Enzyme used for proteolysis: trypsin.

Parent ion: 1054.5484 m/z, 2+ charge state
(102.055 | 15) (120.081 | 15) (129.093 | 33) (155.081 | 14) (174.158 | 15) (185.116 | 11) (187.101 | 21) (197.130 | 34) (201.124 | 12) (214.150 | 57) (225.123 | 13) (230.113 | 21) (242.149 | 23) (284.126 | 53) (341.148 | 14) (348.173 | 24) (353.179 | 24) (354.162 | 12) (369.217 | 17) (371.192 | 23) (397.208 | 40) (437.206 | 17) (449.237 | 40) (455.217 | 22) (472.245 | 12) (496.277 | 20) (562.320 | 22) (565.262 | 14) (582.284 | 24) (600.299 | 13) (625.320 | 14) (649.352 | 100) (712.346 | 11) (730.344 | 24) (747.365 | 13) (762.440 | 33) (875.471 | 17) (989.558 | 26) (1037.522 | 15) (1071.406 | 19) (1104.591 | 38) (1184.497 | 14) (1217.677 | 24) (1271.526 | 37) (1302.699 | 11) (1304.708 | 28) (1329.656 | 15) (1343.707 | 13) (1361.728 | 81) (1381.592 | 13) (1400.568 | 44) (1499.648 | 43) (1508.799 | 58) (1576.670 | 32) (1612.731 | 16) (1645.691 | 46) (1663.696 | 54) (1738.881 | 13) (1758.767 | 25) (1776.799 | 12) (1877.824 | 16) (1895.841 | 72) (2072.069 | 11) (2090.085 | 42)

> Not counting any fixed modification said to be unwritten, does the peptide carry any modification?
No reportable modification.

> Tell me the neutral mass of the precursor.
2107.082 Da, the result of (m/z minus 1.00728) times 2.

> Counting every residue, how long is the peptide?
19 amino acid residues.

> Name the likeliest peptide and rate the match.
1. QIETQFGSLDNLISLTNSK, probability 99%

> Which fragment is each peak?
mz,ion
102.06,Imm-E
120.08,Imm-F
201.12,int. SL
225.12,b2-NH3
230.11,int. TQ
242.15,b2
353.18,b3-H2O
354.16,b3-NH3
371.19,b3
449.24,y4
455.22,b4-NH3
472.25,b4
562.32,y5
582.28,b5-H2O
600.30,b5
649.35,y6
730.34,b6-NH3
747.37,b6
762.44,y7
989.56,y9
1104.59,y10
1217.68,y11
1304.71,y12
1343.71,y13-H2O
1361.73,y13
1508.80,y14

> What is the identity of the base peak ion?
m/z 649.352, ion y6, the last 6 residues (SLTNSK), charge 1+.